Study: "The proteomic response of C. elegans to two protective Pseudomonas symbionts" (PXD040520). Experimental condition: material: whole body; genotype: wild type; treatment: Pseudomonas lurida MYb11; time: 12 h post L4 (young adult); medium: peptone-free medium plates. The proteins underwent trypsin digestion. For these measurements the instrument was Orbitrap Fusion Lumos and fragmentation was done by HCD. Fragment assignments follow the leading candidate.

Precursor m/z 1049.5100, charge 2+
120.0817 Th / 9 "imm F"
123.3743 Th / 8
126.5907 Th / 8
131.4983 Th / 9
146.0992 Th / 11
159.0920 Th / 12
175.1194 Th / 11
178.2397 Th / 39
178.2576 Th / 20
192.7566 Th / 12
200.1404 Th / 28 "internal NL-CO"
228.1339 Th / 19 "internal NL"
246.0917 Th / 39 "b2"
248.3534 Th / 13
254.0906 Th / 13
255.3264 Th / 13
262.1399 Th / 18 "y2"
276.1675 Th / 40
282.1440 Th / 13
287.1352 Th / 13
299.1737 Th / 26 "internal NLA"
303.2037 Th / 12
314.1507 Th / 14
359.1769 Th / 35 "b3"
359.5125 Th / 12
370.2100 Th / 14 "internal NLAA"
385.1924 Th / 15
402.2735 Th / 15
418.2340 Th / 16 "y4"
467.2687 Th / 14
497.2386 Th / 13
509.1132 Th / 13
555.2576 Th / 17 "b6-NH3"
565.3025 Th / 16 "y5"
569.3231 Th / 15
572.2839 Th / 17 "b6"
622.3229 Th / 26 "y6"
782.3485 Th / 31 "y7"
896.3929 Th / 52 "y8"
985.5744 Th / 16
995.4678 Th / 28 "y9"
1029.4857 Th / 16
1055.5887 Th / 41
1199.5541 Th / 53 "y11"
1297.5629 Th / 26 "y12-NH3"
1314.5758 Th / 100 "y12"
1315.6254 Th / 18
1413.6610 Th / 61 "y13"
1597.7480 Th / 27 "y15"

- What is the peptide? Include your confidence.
  MNLAAALVN(deam)GFVNC(cam)GFGVDK
How sure: 0.99

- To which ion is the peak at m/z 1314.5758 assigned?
  m/z 1314.5758, ion y12, the last 12 residues (NGFVNCGFGVDK), charge 1+.

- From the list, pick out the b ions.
  b2, b3 and b6.

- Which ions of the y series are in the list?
  y2, y4, y5, y6, y7, y8, y9, y11, y12, y13 and y15.

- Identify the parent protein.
  26S proteasome non-ATPase regulatory subunit 2 (rpn-1, Q9GZH5), residues 356 to 375.